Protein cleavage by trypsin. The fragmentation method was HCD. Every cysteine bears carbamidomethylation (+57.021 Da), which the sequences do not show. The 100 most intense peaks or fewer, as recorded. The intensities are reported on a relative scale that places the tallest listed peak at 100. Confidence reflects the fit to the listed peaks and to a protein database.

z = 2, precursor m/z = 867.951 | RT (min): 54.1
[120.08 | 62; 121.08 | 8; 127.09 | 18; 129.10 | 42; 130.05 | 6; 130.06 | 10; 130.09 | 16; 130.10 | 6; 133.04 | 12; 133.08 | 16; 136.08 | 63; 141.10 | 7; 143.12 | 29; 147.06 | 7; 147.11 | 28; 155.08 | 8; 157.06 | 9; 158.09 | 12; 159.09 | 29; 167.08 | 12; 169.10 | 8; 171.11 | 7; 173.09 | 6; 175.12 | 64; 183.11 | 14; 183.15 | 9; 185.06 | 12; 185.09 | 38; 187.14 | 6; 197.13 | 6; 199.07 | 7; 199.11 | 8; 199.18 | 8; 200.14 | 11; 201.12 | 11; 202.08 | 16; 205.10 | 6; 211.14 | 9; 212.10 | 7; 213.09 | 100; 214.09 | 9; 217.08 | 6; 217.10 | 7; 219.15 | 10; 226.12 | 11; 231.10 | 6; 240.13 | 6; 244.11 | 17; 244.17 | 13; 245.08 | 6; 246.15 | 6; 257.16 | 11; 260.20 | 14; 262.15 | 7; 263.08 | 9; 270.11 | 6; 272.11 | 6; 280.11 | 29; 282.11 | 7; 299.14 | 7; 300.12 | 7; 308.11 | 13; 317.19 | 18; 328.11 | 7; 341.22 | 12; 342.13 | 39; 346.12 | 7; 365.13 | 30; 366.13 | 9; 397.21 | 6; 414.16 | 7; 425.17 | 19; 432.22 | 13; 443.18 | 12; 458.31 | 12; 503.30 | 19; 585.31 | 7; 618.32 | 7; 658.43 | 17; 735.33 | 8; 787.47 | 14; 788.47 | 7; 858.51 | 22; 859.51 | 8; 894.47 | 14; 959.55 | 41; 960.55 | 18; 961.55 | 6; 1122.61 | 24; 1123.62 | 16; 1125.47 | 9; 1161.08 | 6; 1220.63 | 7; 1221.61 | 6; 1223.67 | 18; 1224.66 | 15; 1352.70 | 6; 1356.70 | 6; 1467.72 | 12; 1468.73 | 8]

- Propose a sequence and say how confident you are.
  - GLPDETYTAESIALVR, 99%

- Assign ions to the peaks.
  175.12 y1 | 458.31 y4 | 658.43 y6 | 787.47 y7 | 858.51 y8 | 959.55 y9 | 1122.61 y10 | 1223.67 y11 | 1352.70 y12 | 1467.72 y13 | 171.11 b2 | 158.09 y1-NH3 | 257.16 y2-NH3 | 143.12 a2 | 328.11 internal DET-H2O | 342.13 internal PDE | 346.12 internal DET | 443.18 internal PDET | 136.08 imm Y | 788.47 y7 iso1 | 859.51 y8 iso1 | 960.55 y9 iso1 | 961.55 y9 iso2 | 1468.73 y13 iso1

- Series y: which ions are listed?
  y1, y4, y6, y7, y8, y9, y10, y11, y12 and y13.

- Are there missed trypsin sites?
  No site was missed.

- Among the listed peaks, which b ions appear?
  b2.